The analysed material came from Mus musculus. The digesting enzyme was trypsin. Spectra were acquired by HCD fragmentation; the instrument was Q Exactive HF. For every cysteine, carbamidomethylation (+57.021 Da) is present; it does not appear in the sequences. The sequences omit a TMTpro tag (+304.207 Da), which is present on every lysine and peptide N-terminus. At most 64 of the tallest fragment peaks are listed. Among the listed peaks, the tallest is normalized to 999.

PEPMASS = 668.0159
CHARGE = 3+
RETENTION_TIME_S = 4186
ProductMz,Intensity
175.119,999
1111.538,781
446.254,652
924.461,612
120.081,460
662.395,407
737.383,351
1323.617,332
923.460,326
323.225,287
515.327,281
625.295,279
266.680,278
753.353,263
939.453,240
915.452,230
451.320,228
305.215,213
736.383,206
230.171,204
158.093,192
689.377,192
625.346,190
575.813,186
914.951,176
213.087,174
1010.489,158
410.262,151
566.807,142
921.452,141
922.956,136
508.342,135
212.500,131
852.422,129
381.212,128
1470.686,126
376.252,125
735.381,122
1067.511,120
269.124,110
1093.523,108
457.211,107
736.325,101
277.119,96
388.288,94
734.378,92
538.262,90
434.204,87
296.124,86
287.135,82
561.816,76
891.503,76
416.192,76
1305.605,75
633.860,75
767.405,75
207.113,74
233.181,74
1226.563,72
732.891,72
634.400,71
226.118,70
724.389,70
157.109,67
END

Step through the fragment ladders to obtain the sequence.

The neutral mass is 2001.026 Da for the 3+ precursor at m/z 668.0159.

The y ladder begins at 19.018 (water plus a proton) and is read from the C-terminus:
y1 175.119: +156.101 = R
y ion 538.262: +363.143 = an open gap
y ion 625.295: +87.033 = S
y ion 753.353: +128.058 = Q
y ion 852.422: +99.069 = V
y ion 939.453: +87.031 = S
y ion 1010.489: +71.036 = A
y ion 1111.538: +101.049 = T
y ion 1226.563: +115.025 = D
y ion 1323.617: +97.054 = P
y ion 1470.686: +147.069 = F
Spacing between the final y ion and MH+: 531.35 = a mass that would fit A + R, or L/I + N, or Q + V, after taking off the terminal +304.21

b series, N-terminal residue first, counted from a proton (1.007):
b1 376.252: +375.245 = A with the terminal +304.21
b ion 891.503: +515.251 = an open gap

Given the precursor mass, the b ion at 376.252 and the y ion at 1470.686 break bonds that are 156.10 apart: R

Sequence with mass gaps: ARFPDTASVQS[363.143]R.

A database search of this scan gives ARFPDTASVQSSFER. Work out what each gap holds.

The gap of 363.143 is SFE, calculated 363.143.
Total: 2001.024 Da calculated, 2001.026 Da from the precursor.

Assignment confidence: 99%
Peak assignments:
* 120.081 = immonium F
* 157.109 = y1-H2O+
* 158.093 = y1-NH3+
* 175.119 = y1+
* 213.087 = PD internal
* 226.118 = y3++
* 266.680 = b2++
* 277.119 = FE internal
* 287.135 = y2-NH3+
* 305.215 = tag ion
* 376.252 = b1+
* 434.204 = y3-NH3+
* 446.254 = b5++
* 515.327 = b2-NH3+
* 538.262 = y4+
* 566.807 = b8-H2O++
* 575.813 = b8++
* 625.295 = y5+
* 625.346 = b9++
* 662.395 = b3-NH3+
* 689.377 = b10++
* 732.891 = b11++
* 736.325 = y6-NH3+
* 753.353 = y6+
* 767.405 = b12-H2O++
* 852.422 = y7+
* 891.503 = b5+
* 939.453 = y8+
* 1010.489 = y9+
* 1093.523 = y10-H2O+
* 1111.538 = y10+
* 1226.563 = y11+
* 1305.605 = y12-H2O+
* 1323.617 = y12+
* 1470.686 = y13+